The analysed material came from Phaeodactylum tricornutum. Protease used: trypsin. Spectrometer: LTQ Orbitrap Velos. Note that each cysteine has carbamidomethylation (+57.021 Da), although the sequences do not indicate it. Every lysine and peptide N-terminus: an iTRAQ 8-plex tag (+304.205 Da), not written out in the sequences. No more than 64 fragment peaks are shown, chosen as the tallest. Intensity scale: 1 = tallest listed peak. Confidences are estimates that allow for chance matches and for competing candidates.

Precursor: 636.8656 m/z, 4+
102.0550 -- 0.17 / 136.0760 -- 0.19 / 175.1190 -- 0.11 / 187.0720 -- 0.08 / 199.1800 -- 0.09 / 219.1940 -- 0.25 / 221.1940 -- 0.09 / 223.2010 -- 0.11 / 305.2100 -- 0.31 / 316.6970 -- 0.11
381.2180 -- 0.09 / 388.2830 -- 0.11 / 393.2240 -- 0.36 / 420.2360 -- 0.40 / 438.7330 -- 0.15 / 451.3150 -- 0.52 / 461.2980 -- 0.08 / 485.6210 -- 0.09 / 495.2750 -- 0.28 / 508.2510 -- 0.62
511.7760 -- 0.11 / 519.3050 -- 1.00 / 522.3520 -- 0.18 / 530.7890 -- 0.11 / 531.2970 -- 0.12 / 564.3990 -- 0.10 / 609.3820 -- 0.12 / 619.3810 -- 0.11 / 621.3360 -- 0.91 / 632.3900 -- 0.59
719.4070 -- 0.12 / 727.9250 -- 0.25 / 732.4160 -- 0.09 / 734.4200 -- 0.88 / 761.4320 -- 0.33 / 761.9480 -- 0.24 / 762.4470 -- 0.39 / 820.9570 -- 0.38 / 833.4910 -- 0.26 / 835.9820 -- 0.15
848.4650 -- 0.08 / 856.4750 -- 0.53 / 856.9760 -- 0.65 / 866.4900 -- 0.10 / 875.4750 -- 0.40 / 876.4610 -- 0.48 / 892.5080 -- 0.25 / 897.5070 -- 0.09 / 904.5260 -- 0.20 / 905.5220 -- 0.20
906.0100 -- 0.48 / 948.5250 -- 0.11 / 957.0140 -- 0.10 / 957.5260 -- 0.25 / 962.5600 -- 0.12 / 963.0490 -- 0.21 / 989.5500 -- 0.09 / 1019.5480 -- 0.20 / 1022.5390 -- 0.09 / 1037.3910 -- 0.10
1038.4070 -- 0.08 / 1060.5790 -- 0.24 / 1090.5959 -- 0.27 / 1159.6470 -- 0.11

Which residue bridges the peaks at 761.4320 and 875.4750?
A residue mass of 114.0429, that of asparagine (N), matches the observed gap of 114.0430.

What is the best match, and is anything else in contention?
DVIENFKADAVLLN[Deamidated]FAR (prob. 99%)

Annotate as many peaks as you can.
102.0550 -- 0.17 imm(E) / 136.0760 -- 0.19 ? / 175.1190 -- 0.11 y1 / 187.0720 -- 0.08 int. AD / 199.1800 -- 0.09 ? / 219.1940 -- 0.25 ? / 221.1940 -- 0.09 ? / 223.2010 -- 0.11 ? / 305.2100 -- 0.31 whole tag / 316.6970 -- 0.11 ?
381.2180 -- 0.09 ? / 388.2830 -- 0.11 ? / 393.2240 -- 0.36 y3 / 420.2360 -- 0.40 b1 / 438.7330 -- 0.15 ? / 451.3150 -- 0.52 ? / 461.2980 -- 0.08 ? / 485.6210 -- 0.09 ? / 495.2750 -- 0.28 ? / 508.2510 -- 0.62 y4
511.7760 -- 0.11 ? / 519.3050 -- 1.00 b2 / 522.3520 -- 0.18 ? / 530.7890 -- 0.11 ? / 531.2970 -- 0.12 ? / 564.3990 -- 0.10 ? / 609.3820 -- 0.12 ? / 619.3810 -- 0.11 ? / 621.3360 -- 0.91 y5 / 632.3900 -- 0.59 b3
719.4070 -- 0.12 b7-17^2 / 727.9250 -- 0.25 b7^2 / 732.4160 -- 0.09 ? / 734.4200 -- 0.88 y6 / 761.4320 -- 0.33 b4 / 761.9480 -- 0.24 y11^2 / 762.4470 -- 0.39 y11^2 iso1 / 820.9570 -- 0.38 b9^2 / 833.4910 -- 0.26 y7 / 835.9820 -- 0.15 ?
848.4650 -- 0.08 ? / 856.4750 -- 0.53 b10^2 / 856.9760 -- 0.65 b10^2 iso1 / 866.4900 -- 0.10 ? / 875.4750 -- 0.40 b5 / 876.4610 -- 0.48 ? / 892.5080 -- 0.25 y13^2 / 897.5070 -- 0.09 b11-17^2 / 904.5260 -- 0.20 y8 / 905.5220 -- 0.20 y8 iso1
906.0100 -- 0.48 b11^2 / 948.5250 -- 0.11 ? / 957.0140 -- 0.10 y14^2 / 957.5260 -- 0.25 ? / 962.5600 -- 0.12 b12^2 / 963.0490 -- 0.21 ? / 989.5500 -- 0.09 ? / 1019.5480 -- 0.20 y9 / 1022.5390 -- 0.09 b6 / 1037.3910 -- 0.10 ?
1038.4070 -- 0.08 ? / 1060.5790 -- 0.24 ? / 1090.5959 -- 0.27 y10 / 1159.6470 -- 0.11 ?

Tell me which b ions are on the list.
b1, b2, b3, b4, b5, b6, b7, b9, b10, b11 and b12.